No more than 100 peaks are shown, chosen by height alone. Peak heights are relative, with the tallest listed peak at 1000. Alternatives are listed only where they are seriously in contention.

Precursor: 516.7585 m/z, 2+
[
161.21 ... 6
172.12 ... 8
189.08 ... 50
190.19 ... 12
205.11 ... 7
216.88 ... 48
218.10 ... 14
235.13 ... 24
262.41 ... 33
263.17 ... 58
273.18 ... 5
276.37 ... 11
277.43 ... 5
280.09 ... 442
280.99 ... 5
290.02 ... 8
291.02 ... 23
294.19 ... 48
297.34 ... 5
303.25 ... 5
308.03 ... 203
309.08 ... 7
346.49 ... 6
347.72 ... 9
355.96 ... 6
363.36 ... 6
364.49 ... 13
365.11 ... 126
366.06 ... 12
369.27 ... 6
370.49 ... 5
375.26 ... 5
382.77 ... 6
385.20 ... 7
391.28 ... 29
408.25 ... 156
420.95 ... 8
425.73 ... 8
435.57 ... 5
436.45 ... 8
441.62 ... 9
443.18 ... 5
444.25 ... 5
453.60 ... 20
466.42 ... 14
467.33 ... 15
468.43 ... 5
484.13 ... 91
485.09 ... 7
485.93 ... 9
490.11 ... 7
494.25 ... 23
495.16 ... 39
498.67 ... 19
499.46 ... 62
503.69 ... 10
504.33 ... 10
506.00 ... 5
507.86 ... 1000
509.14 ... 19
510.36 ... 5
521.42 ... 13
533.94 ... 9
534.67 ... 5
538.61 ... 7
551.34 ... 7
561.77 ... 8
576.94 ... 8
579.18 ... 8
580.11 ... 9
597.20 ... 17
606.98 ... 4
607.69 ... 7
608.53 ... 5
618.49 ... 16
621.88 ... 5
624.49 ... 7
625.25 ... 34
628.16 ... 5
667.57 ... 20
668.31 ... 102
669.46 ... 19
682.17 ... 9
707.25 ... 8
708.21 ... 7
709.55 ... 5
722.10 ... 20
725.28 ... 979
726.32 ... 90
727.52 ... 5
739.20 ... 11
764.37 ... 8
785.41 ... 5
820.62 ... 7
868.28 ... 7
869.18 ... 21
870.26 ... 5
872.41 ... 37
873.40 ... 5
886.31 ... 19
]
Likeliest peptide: C(+57.02)FGFINFK
ID confidence: near certain
Mods: carbamidomethylation on C1
Formula: C50H69N11O11S
Mass error: +12.2 ppm
Neutral mass: 1031.502 Da
Fragment annotation: 294.19 y(2) +FK | 408.25 y(3) +N | 668.31 y(5) +FI | 725.28 y(6) +G | 872.41 y(7) +F | 308.03 b(2) +C(+57.02)F | 365.11 b(3) +G | 625.25 b(5) +FI | 391.28 y(3)-NH3 | 291.02 b(2)-NH3 | 494.25 b(4)-H2O | 495.16 b(4)-NH3 | 869.18 b(7)-NH3 | 280.09 a(2) | 484.13 a(4) | 507.86 p-H2O++ | 366.06 b(3) M+1 | 669.46 y(5) M+1 | 726.32 y(6) M+1 | 870.26 b(7)-NH3 M+1 | 873.40 y(7) M+1

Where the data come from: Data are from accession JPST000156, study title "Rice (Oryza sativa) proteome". The sample originates from Oryza sativa. Conditions of this sample: material: undifferentiated cultured cells; extract: tryptic digest; fraction: IEF fraction 5. enzyme=trypsin. Analysis was carried out on LTQ Orbitrap. Fragment tolerance: 0.5 m/z.